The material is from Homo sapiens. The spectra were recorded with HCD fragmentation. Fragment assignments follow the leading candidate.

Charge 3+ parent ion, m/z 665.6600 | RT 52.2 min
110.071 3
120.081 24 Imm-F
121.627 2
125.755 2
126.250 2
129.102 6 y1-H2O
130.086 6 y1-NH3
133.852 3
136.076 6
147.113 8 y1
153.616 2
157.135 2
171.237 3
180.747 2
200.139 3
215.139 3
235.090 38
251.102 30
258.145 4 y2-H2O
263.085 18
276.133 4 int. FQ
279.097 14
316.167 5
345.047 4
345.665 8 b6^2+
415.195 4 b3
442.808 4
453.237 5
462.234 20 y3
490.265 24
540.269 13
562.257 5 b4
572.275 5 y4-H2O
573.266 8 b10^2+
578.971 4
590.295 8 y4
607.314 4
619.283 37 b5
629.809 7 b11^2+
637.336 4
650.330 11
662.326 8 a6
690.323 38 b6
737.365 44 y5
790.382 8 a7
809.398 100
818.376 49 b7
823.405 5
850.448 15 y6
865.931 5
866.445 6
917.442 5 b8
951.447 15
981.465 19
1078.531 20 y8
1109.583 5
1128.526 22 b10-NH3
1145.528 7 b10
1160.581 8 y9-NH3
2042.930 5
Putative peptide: REEFGAQVNNLFQWEK (0.99)
Mods: none
Formula: C90H131N25O27
Calculated mass: 1993.9646 Da
Explained intensity: 50%
Protein: Protein FAM221B (FAM221B, A6H8Z2)
Protein's organism: Homo sapiens
Stretches of unproven order: R1-E3, W14-E15